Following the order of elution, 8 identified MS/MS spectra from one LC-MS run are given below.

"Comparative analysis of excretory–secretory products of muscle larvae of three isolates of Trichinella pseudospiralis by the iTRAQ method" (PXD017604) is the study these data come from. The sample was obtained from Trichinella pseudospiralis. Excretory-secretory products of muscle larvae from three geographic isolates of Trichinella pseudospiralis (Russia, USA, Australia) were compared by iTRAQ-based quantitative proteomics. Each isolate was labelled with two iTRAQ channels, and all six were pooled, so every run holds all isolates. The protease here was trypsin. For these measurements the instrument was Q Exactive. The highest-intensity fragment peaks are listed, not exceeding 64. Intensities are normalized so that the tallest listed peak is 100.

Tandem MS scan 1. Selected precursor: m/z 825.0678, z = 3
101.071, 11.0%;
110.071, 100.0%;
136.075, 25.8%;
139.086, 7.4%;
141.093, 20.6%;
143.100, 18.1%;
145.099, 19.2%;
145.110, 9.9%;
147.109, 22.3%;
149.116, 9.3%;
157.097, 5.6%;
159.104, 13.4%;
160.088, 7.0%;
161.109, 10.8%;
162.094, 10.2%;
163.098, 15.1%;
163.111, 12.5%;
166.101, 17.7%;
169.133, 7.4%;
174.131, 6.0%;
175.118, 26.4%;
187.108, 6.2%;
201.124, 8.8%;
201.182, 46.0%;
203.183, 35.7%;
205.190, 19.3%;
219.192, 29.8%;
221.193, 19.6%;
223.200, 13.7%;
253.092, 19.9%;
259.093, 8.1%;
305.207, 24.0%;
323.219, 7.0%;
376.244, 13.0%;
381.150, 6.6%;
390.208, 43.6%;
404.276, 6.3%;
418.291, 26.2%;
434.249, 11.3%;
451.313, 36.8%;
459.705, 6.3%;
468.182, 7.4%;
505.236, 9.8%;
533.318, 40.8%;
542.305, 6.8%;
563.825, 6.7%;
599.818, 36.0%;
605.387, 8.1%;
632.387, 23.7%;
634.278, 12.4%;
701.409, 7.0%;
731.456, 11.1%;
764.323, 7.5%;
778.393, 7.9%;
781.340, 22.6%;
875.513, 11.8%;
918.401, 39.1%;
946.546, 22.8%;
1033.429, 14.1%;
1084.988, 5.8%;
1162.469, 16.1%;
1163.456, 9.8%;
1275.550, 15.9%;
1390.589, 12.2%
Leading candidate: [iTRAQ8plex]-IDVVSGAHDIEN[Deamidated]HFEDSQR
Estimated confidence: almost certain, 99%
Elemental formula: C98[13C]7H161N30[15N]O38 | Share of listed intensity explained: 50% | Source protein: Transmembrane protease serine 9 (Tmprss9, A0A0V0Y9R9) | Protein positions: 105-123 | Protein's organism: Trichinella pseudospiralis
Ions assigned: 110.071 -> immonium H; 390.208 -> y_3; 533.318 -> b_2; 918.401 -> y_7; 599.818 -> b_9(2+); 175.118 -> y_1; 418.291 -> b_1; 632.387 -> b_3; 946.546 -> b_7; 781.340 -> y_6; 253.092 -> HD internal; 1162.469 -> y_9; 1275.550 -> y_10; 1033.429 -> y_8; 634.278 -> y_5; 1390.589 -> y_11; 875.513 -> b_6; 731.456 -> b_4; 101.071 -> immonium Q; 505.236 -> y_4; 778.393 -> b_12(2+); 764.323 -> y_12(2+); 542.305 -> b_8(2+); 381.150 -> GAHD internal; 459.705 -> y_7(2+); 187.108 -> VS internal

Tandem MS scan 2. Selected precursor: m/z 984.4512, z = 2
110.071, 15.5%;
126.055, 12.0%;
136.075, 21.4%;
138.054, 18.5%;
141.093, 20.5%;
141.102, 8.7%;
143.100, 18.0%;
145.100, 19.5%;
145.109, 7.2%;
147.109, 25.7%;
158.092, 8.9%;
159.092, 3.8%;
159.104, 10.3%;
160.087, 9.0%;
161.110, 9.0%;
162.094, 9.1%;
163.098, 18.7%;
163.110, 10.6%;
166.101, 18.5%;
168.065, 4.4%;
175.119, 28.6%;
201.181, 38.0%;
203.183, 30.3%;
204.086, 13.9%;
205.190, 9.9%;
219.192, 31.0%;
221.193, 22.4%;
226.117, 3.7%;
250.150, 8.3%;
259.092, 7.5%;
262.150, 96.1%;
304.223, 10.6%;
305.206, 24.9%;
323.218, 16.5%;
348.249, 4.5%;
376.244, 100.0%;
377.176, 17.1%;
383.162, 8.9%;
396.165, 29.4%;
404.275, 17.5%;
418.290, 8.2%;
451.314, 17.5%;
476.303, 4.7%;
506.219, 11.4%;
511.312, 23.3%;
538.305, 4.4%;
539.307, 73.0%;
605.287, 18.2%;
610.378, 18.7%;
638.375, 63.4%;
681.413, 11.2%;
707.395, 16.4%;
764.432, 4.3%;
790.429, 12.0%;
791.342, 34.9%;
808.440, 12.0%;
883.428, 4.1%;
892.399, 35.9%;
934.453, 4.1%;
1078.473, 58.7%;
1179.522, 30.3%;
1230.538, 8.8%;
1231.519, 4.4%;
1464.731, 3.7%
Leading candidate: [iTRAQ8plex]-AYVC[Methylthio]TWTGEVEDSR as its M+2 isotope
Estimated confidence: almost certain, 99%
Elemental formula: C77[13C]7H128N21[15N]O28S2 | Share of listed intensity explained: 51% | Source protein: ADP-ribose pyrophosphatase, mitochondrial (Nudt9, A0A0V1F0D3) | Protein positions: 154-167 | Protein's organism: Trichinella pseudospiralis
Ions assigned: 376.244 -> b_1; 262.150 -> y_2; 539.307 -> b_2; 638.375 -> b_3; 1078.473 -> y_9; 892.399 -> y_8; 791.342 -> y_7; 1179.522 -> y_10; 175.119 -> y_1; 511.312 -> a_2; 136.075 -> immonium Y; 610.378 -> a_3; 605.287 -> y_5; 377.176 -> y_3; 506.219 -> y_4; 158.092 -> y_1-17; 348.249 -> a_1; 159.092 -> immonium W

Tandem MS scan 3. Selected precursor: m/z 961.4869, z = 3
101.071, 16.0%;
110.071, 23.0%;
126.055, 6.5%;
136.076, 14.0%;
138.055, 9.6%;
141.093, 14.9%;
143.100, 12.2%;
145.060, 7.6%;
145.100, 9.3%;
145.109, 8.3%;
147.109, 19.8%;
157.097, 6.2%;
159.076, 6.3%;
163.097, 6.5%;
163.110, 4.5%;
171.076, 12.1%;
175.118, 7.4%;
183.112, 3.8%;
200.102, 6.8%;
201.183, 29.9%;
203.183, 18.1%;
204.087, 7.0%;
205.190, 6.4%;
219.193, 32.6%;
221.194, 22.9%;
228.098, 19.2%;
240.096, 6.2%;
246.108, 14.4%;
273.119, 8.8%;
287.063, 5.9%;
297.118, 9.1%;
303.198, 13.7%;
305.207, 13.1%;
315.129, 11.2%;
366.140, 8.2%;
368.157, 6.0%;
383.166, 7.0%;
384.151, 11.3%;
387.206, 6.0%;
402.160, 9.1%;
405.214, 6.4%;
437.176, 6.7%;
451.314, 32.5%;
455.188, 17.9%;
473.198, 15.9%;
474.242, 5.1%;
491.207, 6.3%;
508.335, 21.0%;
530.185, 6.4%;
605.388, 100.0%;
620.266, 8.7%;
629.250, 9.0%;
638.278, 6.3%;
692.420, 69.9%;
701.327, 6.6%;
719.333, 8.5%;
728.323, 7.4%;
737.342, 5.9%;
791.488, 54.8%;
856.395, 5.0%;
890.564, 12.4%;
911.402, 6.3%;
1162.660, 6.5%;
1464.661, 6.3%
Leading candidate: SGTSSAFVVTAAHC[Methylthio]VQQGSQVVSPGK[iTRAQ8plex]
Estimated confidence: almost certain, 99%
Elemental formula: C115[13C]7H200N35[15N]O40S2 | Share of listed intensity explained: 56% | Source protein: Cytohesin-3 (Cyth3, A0A0V1FR09) | Protein positions: 76-101 | Protein's organism: Trichinella pseudospiralis
Ions assigned: 605.388 -> y_3; 692.420 -> y_4; 791.488 -> y_5; 451.314 -> y_1; 110.071 -> immonium H; 508.335 -> y_2; 228.098 -> b_3-18; 101.071 -> immonium Q; 473.198 -> b_6-18; 246.108 -> b_3; 303.198 -> y_3(2+); 890.564 -> y_6; 315.129 -> b_4-18; 402.160 -> b_5-18; 273.119 -> QGS internal; 620.266 -> b_7-18; 719.333 -> b_8-18; 145.060 -> b_2; 1162.660 -> y_9; 405.214 -> SAFV internal; 1464.661 -> b_15; 159.076 -> GT internal; 638.278 -> b_7; 491.207 -> b_6; 287.063 -> HC[Methylthio] internal; 737.342 -> b_8

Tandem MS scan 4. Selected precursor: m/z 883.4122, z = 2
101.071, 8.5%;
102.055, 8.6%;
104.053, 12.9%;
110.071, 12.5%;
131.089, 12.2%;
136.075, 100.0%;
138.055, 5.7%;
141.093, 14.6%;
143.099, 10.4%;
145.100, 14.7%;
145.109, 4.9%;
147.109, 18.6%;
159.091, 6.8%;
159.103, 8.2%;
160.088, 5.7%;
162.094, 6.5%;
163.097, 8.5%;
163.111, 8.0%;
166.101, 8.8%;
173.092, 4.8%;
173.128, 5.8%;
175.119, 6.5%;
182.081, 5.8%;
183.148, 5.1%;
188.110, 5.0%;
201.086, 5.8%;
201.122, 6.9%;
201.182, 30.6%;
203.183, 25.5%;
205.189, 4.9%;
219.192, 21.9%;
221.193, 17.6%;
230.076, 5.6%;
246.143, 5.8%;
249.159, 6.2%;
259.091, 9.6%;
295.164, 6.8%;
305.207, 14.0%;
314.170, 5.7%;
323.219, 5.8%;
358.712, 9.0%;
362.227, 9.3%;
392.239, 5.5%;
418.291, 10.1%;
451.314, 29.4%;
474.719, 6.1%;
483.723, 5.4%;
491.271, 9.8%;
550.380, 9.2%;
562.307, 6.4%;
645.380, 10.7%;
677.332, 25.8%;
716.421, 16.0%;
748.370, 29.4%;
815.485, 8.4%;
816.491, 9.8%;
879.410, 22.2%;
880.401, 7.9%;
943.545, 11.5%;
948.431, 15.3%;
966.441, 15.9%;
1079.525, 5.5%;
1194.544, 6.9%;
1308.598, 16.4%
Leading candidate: [iTRAQ8plex]-GEADAMSLDGGYLY
Estimated confidence: almost certain, 99%
Elemental formula: C70[13C]7H116N17[15N]O27S | Share of listed intensity explained: 40% | Source protein: Serotransferrin (TF, Q29443) | Protein positions: 406-419 | Protein's organism: Bos taurus | Specificity: one end was not made by the enzyme
Ions assigned: 136.075 -> immonium Y; 748.370 -> b_5; 677.332 -> b_4; 879.410 -> b_6; 1308.598 -> b_11; 966.441 -> b_7; 948.431 -> b_7-18; 305.207 -> tag ion; 104.053 -> immonium M; 491.271 -> b_2; 362.227 -> b_1; 102.055 -> immonium E; 1194.544 -> b_9; 295.164 -> y_2; 562.307 -> b_3; 182.081 -> y_1; 230.076 -> DGG internal; 1079.525 -> b_8

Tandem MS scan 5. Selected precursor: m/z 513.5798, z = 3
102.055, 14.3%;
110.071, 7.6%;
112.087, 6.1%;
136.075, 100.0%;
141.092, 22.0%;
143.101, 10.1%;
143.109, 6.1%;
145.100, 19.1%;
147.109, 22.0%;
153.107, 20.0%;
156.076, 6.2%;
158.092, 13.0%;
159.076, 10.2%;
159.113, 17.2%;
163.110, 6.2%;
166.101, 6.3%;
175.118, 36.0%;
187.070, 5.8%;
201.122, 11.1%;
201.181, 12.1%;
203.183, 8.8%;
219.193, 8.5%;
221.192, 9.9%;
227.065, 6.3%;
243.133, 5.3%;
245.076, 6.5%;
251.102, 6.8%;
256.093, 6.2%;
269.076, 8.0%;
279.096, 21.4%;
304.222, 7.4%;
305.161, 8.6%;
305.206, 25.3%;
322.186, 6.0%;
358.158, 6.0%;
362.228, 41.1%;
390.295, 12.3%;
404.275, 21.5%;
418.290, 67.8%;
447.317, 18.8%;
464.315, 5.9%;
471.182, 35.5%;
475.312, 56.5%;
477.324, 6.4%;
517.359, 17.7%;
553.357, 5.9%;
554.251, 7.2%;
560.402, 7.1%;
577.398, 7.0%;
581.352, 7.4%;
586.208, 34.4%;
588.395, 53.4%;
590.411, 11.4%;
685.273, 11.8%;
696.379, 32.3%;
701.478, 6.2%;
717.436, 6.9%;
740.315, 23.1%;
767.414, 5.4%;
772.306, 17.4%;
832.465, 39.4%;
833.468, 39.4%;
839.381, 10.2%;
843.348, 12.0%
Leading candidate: [iTRAQ8plex]-IYDASVDC[Methylthio]FR
Estimated confidence: almost certain, 99%
Elemental formula: C60[13C]7H103N16[15N]O20S2 | Share of listed intensity explained: 37% | Specificity: one end was not made by the enzyme
Ions assigned: 136.075 -> immonium Y; 418.290 -> b_1; 175.118 -> y_1; 471.182 -> y_3; 586.208 -> y_4; 696.379 -> b_3; 772.306 -> y_6; 158.092 -> y_1-17; 390.295 -> a_1; 843.348 -> y_7; 685.273 -> y_5; 305.161 -> y_2-17; 581.352 -> b_2; 112.087 -> immonium R-17; 322.186 -> y_2; 553.357 -> a_2; 767.414 -> b_4

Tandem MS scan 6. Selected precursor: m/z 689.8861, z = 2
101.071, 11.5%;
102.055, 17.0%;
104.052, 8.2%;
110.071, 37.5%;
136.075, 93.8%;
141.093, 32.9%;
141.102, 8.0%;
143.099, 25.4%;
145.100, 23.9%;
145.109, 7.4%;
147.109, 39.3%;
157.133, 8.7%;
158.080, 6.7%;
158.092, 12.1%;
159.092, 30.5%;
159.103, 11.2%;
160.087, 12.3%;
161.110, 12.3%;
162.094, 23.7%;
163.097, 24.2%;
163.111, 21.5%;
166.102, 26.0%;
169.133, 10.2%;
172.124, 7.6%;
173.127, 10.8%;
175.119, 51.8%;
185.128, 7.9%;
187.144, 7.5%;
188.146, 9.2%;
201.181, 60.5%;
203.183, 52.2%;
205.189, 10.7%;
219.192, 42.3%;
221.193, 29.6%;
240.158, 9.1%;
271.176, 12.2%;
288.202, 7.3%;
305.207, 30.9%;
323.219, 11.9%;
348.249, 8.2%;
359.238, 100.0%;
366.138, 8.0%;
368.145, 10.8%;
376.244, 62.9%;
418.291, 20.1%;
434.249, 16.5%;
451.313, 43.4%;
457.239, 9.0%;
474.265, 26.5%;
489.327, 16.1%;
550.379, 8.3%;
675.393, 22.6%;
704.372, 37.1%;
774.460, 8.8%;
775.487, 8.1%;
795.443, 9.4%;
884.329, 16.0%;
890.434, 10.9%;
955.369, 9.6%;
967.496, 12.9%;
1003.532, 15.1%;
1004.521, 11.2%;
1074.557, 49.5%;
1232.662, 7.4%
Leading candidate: [iTRAQ8plex]-AIADVMN[Deamidated]ALR
Estimated confidence: almost certain, 99%
Elemental formula: C52[13C]7H103N16[15N]O18S | Share of listed intensity explained: 29%
Ions assigned: 359.238 -> y_3; 376.244 -> b_1; 175.119 -> y_1; 704.372 -> y_6; 474.265 -> y_4; 675.393 -> b_4; 489.327 -> b_2; 1003.532 -> y_9; 271.176 -> y_2-17; 158.092 -> y_1-17; 890.434 -> y_8; 457.239 -> y_4-17; 774.460 -> b_5; 348.249 -> a_1; 104.052 -> immonium M; 288.202 -> y_2

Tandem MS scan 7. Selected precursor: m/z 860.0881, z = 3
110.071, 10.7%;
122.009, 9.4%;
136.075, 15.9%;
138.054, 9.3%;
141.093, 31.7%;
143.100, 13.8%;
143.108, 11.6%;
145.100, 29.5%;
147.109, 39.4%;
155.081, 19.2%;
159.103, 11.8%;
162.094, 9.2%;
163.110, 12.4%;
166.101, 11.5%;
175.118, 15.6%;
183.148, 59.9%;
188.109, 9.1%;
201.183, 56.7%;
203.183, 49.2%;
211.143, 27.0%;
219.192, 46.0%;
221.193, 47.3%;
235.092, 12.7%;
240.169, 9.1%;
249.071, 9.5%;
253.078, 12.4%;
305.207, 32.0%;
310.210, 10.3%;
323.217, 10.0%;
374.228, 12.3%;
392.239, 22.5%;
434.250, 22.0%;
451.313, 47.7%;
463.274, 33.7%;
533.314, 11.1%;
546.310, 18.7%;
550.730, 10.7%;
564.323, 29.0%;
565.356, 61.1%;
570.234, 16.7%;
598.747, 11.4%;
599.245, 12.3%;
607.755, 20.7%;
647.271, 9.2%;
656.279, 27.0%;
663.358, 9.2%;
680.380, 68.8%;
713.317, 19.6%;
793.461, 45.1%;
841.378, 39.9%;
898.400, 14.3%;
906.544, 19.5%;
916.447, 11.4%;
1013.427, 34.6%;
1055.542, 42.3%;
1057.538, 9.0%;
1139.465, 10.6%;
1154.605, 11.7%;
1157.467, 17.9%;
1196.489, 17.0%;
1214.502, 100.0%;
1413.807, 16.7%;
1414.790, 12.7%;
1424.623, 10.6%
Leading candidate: [iTRAQ8plex]-SATC[Methylthio]QGDSGGPLVC[Methylthio]LIN[Deamidated]NK[iTRAQ8plex]
Estimated confidence: almost certain, 98%
Elemental formula: C92[13C]14H180N28[15N]2O35S4 | Share of listed intensity explained: 55% | Source protein: Chymotrypsin-like elastase family member 1 (CELA1, A0A0V1G1I2) | Protein positions: 675-693 | Protein's organism: Trichinella pseudospiralis
Ions assigned: 1214.502 -> b_10; 680.380 -> y_3; 565.356 -> y_2; 183.148 -> PL-28 internal; 451.313 -> y_1; 793.461 -> y_4; 1055.542 -> y_6; 841.378 -> b_5; 1013.427 -> b_7; 463.274 -> b_2; 305.207 -> tag ion; 564.323 -> b_3; 211.143 -> PL internal; 392.239 -> b_1; 713.317 -> b_4; 906.544 -> y_5; 155.081 -> GP internal; 546.310 -> b_3-18; 1157.467 -> b_9; 1196.489 -> b_10-18; 898.400 -> b_6; 1154.605 -> y_7; 1139.465 -> b_9-18; 1424.623 -> b_12; 310.210 -> PLV internal; 249.071 -> VC[Methylthio] internal; 663.358 -> y_3-17

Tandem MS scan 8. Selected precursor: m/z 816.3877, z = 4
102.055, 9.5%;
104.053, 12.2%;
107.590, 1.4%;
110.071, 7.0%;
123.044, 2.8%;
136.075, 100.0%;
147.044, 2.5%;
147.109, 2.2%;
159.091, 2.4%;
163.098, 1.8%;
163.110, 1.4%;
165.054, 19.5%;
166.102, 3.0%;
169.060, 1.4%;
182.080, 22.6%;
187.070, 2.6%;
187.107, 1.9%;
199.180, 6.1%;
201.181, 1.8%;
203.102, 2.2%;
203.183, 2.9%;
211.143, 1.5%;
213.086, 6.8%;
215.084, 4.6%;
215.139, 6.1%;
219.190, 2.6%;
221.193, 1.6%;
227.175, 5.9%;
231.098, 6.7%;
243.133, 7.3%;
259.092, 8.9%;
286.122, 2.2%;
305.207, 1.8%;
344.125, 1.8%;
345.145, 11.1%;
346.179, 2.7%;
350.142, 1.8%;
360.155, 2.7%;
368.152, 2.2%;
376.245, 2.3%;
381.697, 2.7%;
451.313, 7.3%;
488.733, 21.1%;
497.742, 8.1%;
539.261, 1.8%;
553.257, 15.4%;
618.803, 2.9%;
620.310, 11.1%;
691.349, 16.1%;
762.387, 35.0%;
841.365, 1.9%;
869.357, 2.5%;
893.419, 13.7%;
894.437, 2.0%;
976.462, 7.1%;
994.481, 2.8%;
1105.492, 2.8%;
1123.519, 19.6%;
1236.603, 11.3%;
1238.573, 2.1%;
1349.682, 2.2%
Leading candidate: [iTRAQ8plex]-AEDAAMTELLLEGESDITEHPDFVYY
Estimated confidence: highly likely, 90%
Elemental formula: C138[13C]7H216N31[15N]O51S | Share of listed intensity explained: 71% | Specificity: one end was not made by the enzyme
Ions assigned: 136.075 -> immonium Y; 762.387 -> b_5; 182.080 -> y_1; 1123.519 -> b_8; 691.349 -> b_4; 893.419 -> b_6; 104.053 -> immonium M; 1236.603 -> b_9; 620.310 -> b_3; 345.145 -> y_2; 102.055 -> immonium E; 243.133 -> EL internal; 976.462 -> b_7-18; 110.071 -> immonium H; 213.086 -> PD internal; 231.098 -> TE internal; 215.139 -> IT internal; 199.180 -> LL-28 internal; 227.175 -> LL internal; 1105.492 -> b_8-18; 994.481 -> b_7; 360.155 -> PDF internal; 187.070 -> DA internal; 376.245 -> b_1; 1349.682 -> b_10; 203.102 -> TE-28 internal; 368.152 -> TEH internal; 350.142 -> HPD internal